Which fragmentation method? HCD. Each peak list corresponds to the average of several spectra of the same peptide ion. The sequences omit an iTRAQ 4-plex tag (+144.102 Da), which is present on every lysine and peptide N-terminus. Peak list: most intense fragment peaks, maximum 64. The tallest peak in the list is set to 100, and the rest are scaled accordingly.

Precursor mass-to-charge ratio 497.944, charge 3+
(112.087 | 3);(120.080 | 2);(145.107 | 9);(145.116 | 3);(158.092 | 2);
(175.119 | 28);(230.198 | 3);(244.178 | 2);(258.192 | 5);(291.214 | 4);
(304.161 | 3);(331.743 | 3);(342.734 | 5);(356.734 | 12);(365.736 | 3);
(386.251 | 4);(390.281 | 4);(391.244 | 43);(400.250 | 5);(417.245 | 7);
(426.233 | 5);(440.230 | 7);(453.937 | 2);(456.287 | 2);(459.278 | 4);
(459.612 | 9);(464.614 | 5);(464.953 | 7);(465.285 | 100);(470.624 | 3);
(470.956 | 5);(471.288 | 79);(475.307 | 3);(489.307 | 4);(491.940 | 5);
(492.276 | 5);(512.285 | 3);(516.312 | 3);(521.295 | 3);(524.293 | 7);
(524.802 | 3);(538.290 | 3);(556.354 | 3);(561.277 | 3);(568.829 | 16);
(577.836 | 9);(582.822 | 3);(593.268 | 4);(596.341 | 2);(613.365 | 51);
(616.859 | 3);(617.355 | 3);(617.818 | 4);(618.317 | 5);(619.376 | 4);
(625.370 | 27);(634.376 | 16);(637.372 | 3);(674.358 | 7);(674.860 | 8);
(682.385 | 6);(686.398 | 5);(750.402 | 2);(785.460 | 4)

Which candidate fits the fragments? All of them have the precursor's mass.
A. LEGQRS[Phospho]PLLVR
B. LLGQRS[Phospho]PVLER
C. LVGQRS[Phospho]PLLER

The peptide is LLGQRS[Phospho]PVLER (B). Tally of matched b and y ions: 4 for A, 12 for B and 6 for C.

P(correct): 0.99
Assigned peaks: 112.087 is immonium R-NH3 | 145.107 is whole tag | 158.092 is y1-NH3 | 175.119 is y1 | 230.198 is a1 | 258.192 is b1 | 304.161 is y2 | 356.734 is b5^2 | 391.244 is b6-H3PO4^2 | 417.245 is y3 | 440.230 is b6^2 | 465.285 is prec-H3PO4^3 | 489.307 is b8-H3PO4^2 | 491.940 is prec-H2O^3 | 492.276 is prec-H2O^3+i | 512.285 is y9-H3PO4^2 | 516.312 is y4 | 538.290 is b8^2 | 556.354 is b4 | 561.277 is y9^2 | 568.829 is y10-H3PO4^2 | 596.341 is y5-NH3 | 613.365 is y5 | 617.818 is y10^2 | 618.317 is y10^2+i | 682.385 is y6-H3PO4